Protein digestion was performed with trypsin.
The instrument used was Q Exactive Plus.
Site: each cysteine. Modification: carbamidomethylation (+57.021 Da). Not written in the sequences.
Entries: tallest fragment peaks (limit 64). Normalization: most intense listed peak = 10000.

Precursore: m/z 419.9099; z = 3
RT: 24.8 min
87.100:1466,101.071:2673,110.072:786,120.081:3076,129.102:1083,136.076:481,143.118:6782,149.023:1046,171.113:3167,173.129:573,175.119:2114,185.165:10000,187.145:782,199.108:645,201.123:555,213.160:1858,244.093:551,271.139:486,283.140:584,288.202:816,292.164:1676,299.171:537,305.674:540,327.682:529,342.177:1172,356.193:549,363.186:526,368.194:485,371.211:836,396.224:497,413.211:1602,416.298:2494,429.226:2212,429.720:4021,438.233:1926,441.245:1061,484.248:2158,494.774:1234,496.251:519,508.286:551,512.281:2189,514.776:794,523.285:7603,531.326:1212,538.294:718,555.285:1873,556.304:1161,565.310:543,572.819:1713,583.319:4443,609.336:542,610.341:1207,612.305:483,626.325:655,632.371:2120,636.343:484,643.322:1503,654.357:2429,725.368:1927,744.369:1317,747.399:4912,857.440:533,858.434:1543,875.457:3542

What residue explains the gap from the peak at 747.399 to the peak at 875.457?
The spacing of 128.058 matches glutamine (Q), whose residue mass is 128.059.

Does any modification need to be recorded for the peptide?
No modification to report.

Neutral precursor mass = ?
Mass (neutral) 1256.708 Da, computed as (m/z − 1.00728) × 3.

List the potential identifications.
LVGLQDTDKLR (confidence 0.99)

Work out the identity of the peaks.
y1 = 175.119, y2 = 288.202, y3 = 416.298, y4 = 531.326, y5 = 632.371, y6 = 747.399, y7 = 875.457, y7 2+ = 438.233, y8 2+ = 494.774, y9 2+ = 523.285, y10 2+ = 572.819, b2 = 213.160, y7-H2O = 857.440, y7-NH3 = 858.434, y7-H2O 2+ = 429.226, y7-NH3 2+ = 429.720, y9-NH3 2+ = 514.776, a2 = 185.165, GL-CO internal = 143.118, GL internal = 171.113, QD internal = 244.093, GLQ internal = 299.171, imm Q = 101.071

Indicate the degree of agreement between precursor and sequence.
Theoretical m/z = 419.9102, thus error = -0.8 ppm.

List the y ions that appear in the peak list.
y1, y2, y3, y4, y5, y6, y7, y8, y9 and y10.

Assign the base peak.
For m/z 185.165, the assignment is a2: the first 2 residues (LV), charge 1+, minus CO.

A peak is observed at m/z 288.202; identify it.
You are looking at y2 at m/z 288.202, which corresponds to the last 2 residues (LR), charge 1+.